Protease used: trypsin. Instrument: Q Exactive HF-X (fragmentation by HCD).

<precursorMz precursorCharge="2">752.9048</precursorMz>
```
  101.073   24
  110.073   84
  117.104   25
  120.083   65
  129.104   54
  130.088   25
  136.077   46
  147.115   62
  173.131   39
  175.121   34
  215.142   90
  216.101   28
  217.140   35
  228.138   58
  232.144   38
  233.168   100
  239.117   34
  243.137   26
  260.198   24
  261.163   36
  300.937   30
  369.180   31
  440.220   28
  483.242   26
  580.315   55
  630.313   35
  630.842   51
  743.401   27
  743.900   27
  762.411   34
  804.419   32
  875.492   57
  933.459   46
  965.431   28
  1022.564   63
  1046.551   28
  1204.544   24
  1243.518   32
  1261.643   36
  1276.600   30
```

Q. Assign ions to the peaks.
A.
147.115 y1
260.198 y2
762.411 y7
875.492 y8
1022.564 y9
580.315 y10++
630.842 y11++
483.242 b4
630.313 b5
743.401 b6
129.104 y1-H2O
130.088 y1-NH3
217.140 a2
743.900 precursor-H2O++
215.142 int. LT
216.101 int. QS
233.168 int. FL-CO
239.117 int. TH
261.163 int. FL
101.073 imm Q
110.073 imm H
120.083 imm F

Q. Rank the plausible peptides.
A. MLTHFLAQSDTIK
Confidence in the match: 0.99
Next best: none close
Probable second peptide in the scan: EISGALETDNDVIK, charge 2, m/z 752.39; its peaks: b2 243.137, y7 804.419, y8 933.459, y9 1046.551, y12 1261.643